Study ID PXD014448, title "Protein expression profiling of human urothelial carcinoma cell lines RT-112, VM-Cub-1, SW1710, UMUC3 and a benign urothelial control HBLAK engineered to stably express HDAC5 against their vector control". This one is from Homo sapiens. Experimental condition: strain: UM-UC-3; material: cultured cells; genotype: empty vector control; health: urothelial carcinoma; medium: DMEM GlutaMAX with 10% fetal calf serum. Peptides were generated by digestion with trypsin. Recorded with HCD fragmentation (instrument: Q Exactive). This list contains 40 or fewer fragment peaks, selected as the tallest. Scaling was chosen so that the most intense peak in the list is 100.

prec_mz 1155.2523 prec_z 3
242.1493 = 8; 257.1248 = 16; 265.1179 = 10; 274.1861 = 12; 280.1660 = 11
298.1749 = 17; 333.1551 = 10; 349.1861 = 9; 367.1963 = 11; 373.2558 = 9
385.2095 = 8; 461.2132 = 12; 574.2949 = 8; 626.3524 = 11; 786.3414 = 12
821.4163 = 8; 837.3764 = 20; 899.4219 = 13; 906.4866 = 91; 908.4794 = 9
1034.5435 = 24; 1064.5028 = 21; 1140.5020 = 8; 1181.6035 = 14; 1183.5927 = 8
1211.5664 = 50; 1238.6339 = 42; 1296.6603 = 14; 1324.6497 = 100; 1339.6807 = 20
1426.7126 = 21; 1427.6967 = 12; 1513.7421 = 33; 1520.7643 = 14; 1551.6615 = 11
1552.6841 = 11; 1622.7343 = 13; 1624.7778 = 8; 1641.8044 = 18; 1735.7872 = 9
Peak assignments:
m/z 274.1861: y(2) +VR
m/z 373.2558: y(3) +V
m/z 906.4866: y(7)
m/z 1034.5435: y(8) +Q
m/z 1181.6035: y(9) +F
m/z 1238.6339: y(10) +G
m/z 1339.6807: y(11) +T
m/z 1426.7126: y(12) +S
m/z 1513.7421: y(13) +S
m/z 1641.8044: y(14) +Q
m/z 821.4163: b(7)
m/z 1064.5028: b(10) +GGE
m/z 1211.5664: b(11) +F
m/z 1324.6497: b(12) +I
m/z 1520.7643: b(14) +PV
m/z 1624.7778: y(14)-NH3
m/z 1296.6603: a(12)
m/z 242.1493: internal-LQ
m/z 280.1660: internal-PVT-H2O
m/z 298.1749: internal-PVT
m/z 333.1551: internal-GFQ
m/z 385.2095: internal-PVTS
m/z 626.3524: internal-PVTSLQ
Matches: {"VVQELDHGGEFIPVTSLQSSTGFQPYC(cam)LVVR via the M+1 peak": "90%"}
Molecular formula: C155H240N40O48S
Theoretical neutral mass: 3461.7289 Da
Bonds covered: 15 of 30
From protein: Gasdermin-D (GSDMD, P57764)
Residues: 12-42
Species: Homo sapiens
Order taken from the database: V1-H7, G8-E10, P13-V14, T15-L17, P25-L28, V30-R31